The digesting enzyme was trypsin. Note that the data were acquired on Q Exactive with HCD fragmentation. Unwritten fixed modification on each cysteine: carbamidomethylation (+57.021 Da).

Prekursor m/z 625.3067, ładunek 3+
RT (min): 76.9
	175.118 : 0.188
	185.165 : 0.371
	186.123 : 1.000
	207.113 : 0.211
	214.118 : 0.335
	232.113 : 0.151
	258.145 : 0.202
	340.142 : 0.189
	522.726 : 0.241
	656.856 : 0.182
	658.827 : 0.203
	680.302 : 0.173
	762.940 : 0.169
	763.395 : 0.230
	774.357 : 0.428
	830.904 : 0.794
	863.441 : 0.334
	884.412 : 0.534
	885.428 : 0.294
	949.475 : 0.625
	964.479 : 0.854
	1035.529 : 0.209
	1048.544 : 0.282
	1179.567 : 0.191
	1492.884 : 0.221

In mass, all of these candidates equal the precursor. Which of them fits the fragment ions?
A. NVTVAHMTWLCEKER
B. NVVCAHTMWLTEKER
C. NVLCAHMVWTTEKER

Answer: C

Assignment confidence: very strong, 99%
Peaks accounted for: 175.118 [y1]; 186.123 [a2]; 214.118 [b2]; 258.145 [internal-EK]; 340.142 [internal-AHM]; 658.827 [y10²⁺]; 763.395 [y6]; 774.357 [y12²⁺]; 830.904 [y13²⁺]; 949.475 [y7]; 1048.544 [y8]; 1179.567 [y9]